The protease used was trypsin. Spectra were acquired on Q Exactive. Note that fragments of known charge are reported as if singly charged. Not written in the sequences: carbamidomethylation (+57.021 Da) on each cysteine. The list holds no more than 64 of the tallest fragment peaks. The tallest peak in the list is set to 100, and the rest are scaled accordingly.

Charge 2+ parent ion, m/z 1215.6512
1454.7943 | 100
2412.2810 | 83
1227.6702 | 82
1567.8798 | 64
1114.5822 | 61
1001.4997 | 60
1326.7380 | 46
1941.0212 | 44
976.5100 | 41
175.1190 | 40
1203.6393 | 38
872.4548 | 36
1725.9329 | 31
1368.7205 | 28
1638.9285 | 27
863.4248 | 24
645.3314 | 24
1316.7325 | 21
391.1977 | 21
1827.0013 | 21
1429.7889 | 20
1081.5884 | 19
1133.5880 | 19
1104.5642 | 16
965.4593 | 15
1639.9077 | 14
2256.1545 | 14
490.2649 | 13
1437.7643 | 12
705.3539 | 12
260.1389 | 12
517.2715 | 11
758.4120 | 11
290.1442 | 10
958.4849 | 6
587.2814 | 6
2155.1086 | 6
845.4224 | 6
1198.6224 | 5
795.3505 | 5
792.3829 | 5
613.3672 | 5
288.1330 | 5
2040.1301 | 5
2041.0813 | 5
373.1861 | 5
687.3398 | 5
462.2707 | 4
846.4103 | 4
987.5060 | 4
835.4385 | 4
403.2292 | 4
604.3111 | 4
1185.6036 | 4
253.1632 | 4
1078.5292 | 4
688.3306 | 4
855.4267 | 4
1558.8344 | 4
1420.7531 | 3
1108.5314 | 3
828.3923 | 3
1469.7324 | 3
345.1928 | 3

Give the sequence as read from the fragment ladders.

At charge 2+, a precursor m/z of 1215.6512 gives a neutral mass of 2429.288 Da.

From a start of water plus a proton (19.018), the y ions read from the C-terminal end:
y1 175.1190: +156.1012 = R
y2 290.1442: +115.0252 = D
y3 403.2292: +113.0850 = L/I
y4 517.2715: +114.0423 = N
y5 645.3314: +128.0599 = Q
y6 758.4120: +113.0806 = L/I
y7 872.4548: +114.0428 = N
y8 1001.4997: +129.0449 = E
y9 1114.5822: +113.0825 = L/I
y10 1227.6702: +113.0880 = L/I
y11 1326.7380: +99.0678 = V
y12 1454.7943: +128.0563 = Q
y13 1567.8798: +113.0855 = L/I
y14 1638.9285: +71.0487 = A
y16 1827.0013: +188.0728 = a gap, perhaps G + M, or S + T
y18 2040.1301: +213.1288 = a gap, perhaps G + R, or N + V
From the final y ion to the whole peptide (MH+): 390.17 = an open gap

Starting from a proton (1.007), the b series reads from the N-terminus:
b? 391.1977: +390.1904 = an open gap
b? 490.2649: +99.0672 = V
b? 604.3111: +114.0462 = N
b? 705.3539: +101.0428 = T
b? 792.3829: +87.0290 = S
b? 863.4248: +71.0419 = A
b? 976.5100: +113.0852 = L/I
b? 1104.5642: +128.0542 = Q
b? 1203.6393: +99.0751 = V
b? 1316.7325: +113.0932 = L/I

Combined: {390.1904}VNTSALQVLLENLQNLDR. These steps give only the mass of each gap. Each L may be isoleucine.

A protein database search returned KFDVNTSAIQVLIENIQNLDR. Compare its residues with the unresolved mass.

390.1904 Da is KFD, whose residues add up to 390.190.
Its calculated mass is 2429.291 Da, and the precursor gives 2429.288.

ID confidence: 0.99
Annotated peaks: 1454.7943 y12+, 1227.6702 y10+, 1567.8798 y13+, 1114.5822 y9+, 1001.4997 y8+, 1326.7380 y11+, 1941.0212 y17+, 976.5100 b9+, 175.1190 y1+, 1203.6393 b11+, 872.4548 y7+, 1725.9329 y15+, 1638.9285 y14+, 863.4248 b8+, 645.3314 y5+, 1316.7325 b12+, 391.1977 b3+, 1827.0013 y16+, 1429.7889 b13+, 1104.5642 b10+, 2256.1545 b20+, 490.2649 b4+, 1437.7643 y12-NH3+, 705.3539 b6+, 517.2715 y4+, 758.4120 y6+, 290.1442 y2+, 958.4849 b9-H2O+, 587.2814 b5-NH3+, 2155.1086 y19+, 845.4224 b8-H2O+, 792.3829 b7+, 2040.1301 y18+, 373.1861 b3-H2O+, 687.3398 b6-H2O+, 462.2707 a4+, 846.4103 b8-NH3+, 403.2292 y3+, 604.3111 b5+, 688.3306 b6-NH3+, 855.4267 y7-NH3+, 1558.8344 b14+